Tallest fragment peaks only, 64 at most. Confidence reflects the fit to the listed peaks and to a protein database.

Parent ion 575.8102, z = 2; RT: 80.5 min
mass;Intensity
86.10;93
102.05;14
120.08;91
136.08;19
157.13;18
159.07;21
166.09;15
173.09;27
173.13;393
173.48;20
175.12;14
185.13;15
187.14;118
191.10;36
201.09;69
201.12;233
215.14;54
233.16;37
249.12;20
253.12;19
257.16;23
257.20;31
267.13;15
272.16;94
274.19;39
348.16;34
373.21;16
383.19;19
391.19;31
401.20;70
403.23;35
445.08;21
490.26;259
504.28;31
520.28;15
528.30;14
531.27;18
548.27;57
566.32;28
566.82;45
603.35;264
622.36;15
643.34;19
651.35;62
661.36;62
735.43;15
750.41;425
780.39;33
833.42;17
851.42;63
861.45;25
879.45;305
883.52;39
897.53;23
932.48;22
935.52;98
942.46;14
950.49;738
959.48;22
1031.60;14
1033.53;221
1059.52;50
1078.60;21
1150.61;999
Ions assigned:
Imm-L/I	86.10
Imm-E	102.05
Imm-F	120.08
LA-CO internal	157.13
AE-CO internal	173.09
a2	173.13
LA internal	185.13
AE internal	201.09
b2	201.12
y2-NH3	257.16
b3	272.16
y2	274.19
AEF internal	348.16
a4	373.21
b4-H2O	383.19
b4	401.20
y3	403.23
y4	490.26
a5	520.28
b5	548.27
y5	603.35
b6-H2O	643.34
b6	661.36
y6	750.41
y7-H2O	861.45
y7	879.45
y8-H2O	932.48
y8	950.49
b9	1033.53
prec	1150.61
Leading candidate: SLAEFISERV (confidence 0.99)
Monoisotopic mass: 1149.6030 Da | Mass error: +2.5 ppm | Explained intensity: 81% | Backbone bonds with an ion: 8 of 9 | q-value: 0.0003 | Precursor neutral mass: 1149.606 Da | Order not fixed by the main ion series: S1-L2
Another precursor seems to contribute: TIAEIKNLFT, charge 2, m/z 575.33; its peaks: b2 215.14, y2 267.13, b5 528.30, y5 622.36, y6 735.43, b8 883.52, y8 935.52

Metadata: The sample derives from Homo sapiens. The sample: run type: fraction series; strain: SK-N-MC expressing HLA-A*02:01; material: cells; health: Ewing sarcoma; treatment: untreated; extract: HLA class I peptides (bb7.2 immunoprecipitation); fraction: 1. Which protease was used? None; the peptides were measured undigested. The measurements were made on Orbitrap Fusion.